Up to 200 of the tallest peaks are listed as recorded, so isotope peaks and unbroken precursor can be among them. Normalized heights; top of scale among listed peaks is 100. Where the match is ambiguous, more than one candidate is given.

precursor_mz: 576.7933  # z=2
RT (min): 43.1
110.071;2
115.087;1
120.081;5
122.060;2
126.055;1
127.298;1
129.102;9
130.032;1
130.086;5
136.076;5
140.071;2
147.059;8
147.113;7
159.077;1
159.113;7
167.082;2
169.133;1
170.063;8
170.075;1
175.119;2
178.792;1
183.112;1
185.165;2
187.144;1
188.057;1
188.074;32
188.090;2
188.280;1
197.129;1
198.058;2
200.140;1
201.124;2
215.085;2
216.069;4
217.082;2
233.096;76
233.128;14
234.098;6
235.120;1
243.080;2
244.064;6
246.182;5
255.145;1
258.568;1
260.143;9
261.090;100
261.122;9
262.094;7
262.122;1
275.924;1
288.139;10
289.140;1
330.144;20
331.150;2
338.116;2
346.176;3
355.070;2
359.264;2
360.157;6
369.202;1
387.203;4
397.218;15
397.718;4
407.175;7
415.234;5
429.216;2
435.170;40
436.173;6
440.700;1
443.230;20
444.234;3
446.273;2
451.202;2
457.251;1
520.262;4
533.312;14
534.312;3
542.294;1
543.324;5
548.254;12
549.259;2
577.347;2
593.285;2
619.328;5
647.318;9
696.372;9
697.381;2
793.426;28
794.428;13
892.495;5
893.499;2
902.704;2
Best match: MEVPYC(pam)IVK
Reliability: strong
Other possibilities: none
Modifications: propionamide on C6; Matched intensity: 69%; Neutral mass: 1151.572 Da
Assigned peaks:
129.102,y1-18
130.086,y1-17
136.076,Y immonium
147.113,y1
169.133,VP-28 internal
197.129,VP internal
233.096,a2
233.128,PY-28 internal
234.098,a2 13C
243.080,b2-18
246.182,y2
260.143,C(pam)I-28 internal
261.090,b2
261.122,PY internal
262.094,b2 13C
288.139,C(pam)I internal
289.140,C(pam)I internal 13C
338.116,YC(pam) internal
359.264,y3
360.157,b3
387.203,C(pam)IV internal
397.218,y6^2
397.718,y6^2 13C
435.170,PYC(pam) internal
436.173,PYC(pam) internal 13C
451.202,YC(pam)I internal
533.312,y4
534.312,y4 13C
548.254,PYC(pam)I internal
549.259,PYC(pam)I internal 13C
647.318,PYC(pam)IV internal
696.372,y5
697.381,y5 13C
793.426,y6
794.428,y6 13C
892.495,y7
893.499,y7 13C

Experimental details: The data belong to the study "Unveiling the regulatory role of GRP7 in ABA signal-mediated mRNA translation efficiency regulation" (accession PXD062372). Origin (species): Arabidopsis thaliana. Sample details: material: seedlings, 3 days old; strain: Col-0; genotype: pACTIN2::FLAG-eL18y transgenic; extract: anti-FLAG immunoprecipitate; method: in-gel digest, nanoLC-MS/MS Q Exactive. The peptides result from digestion with trypsin. MS/MS fragmentation: HCD.